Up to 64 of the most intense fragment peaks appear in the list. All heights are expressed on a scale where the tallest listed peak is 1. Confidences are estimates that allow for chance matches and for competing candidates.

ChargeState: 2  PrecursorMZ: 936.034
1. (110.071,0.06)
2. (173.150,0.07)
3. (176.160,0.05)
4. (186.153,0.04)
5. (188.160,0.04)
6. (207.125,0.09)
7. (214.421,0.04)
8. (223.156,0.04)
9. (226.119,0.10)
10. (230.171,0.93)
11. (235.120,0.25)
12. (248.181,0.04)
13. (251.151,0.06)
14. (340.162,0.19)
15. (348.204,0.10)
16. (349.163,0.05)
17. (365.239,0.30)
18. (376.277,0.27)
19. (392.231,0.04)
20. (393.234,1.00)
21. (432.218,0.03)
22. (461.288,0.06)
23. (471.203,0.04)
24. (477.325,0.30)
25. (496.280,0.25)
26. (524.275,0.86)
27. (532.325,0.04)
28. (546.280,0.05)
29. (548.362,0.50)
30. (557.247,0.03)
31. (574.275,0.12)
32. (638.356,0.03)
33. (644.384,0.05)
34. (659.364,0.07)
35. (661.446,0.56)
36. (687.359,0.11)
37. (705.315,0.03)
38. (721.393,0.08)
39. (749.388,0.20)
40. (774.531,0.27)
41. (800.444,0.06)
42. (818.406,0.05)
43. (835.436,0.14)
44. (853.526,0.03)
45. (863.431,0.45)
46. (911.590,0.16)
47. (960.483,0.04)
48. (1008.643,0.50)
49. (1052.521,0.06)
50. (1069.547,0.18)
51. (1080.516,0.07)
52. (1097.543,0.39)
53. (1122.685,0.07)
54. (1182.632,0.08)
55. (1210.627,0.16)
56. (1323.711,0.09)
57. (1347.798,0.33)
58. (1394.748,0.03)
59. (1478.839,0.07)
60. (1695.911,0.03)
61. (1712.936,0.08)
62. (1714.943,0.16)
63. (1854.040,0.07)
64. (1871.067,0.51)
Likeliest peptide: (tmt)-YMPQNPHIIATK(tmt), probability 0.99
Modified residues: a TMT 6/10/11-plex tag on the N-terminus and a TMT 6/10/11-plex tag on K12; Molecular formula: C80[13C]8H141N19[15N]2O21S; Calculated mass: 1870.0541 Da; Share of listed intensity explained: 90%; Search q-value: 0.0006; Precursor neutral mass: 1870.053 Da
Annotated peaks:
mz,ion
110.071,imm H
207.125,internal PH-CO
223.156,internal HI-CO
226.119,internal PQ
230.171,whole tag
235.120,internal PH
251.151,internal HI
340.162,internal PQN
348.204,internal PHI
349.163,internal NPH
365.239,a1
376.277,y1
393.234,b1
461.288,internal PHII
471.203,internal MPQN
477.325,y2
496.280,a2
524.275,b2
532.325,internal PHIIA
548.362,y3
574.275,internal PQNPH
661.446,y4
687.359,internal PQNPHI
721.393,a4
749.388,b4
774.531,y5
835.436,a5
863.431,b5
911.590,y6
960.483,b6
1008.643,y7
1069.547,a7
1080.516,b7-NH3
1097.543,b7
1122.685,y8
1182.632,a8
1210.627,b8
1323.711,b9
1347.798,y10
1394.748,b10
1478.839,y11
1871.067,precursor

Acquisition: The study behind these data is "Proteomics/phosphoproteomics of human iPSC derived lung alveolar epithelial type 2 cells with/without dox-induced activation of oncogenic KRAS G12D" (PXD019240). Material from Homo sapiens was analysed. Sample conditions: strain: iPSC line with NKX2-1 GFP and SFTPC tdTomato reporters; material: iPSC-derived alveolar epithelial type 2 cells; genotype: doxycycline-inducible KRAS G12D in AAVS1; extract: whole proteome; tmt mix: doxycycline vs vehicle. Proteins were subjected to digestion with trypsin. The instrument used was Q Exactive HF-X. Peaks come from MaxQuant's processed lists, in which most multiply charged fragments are given as 1+.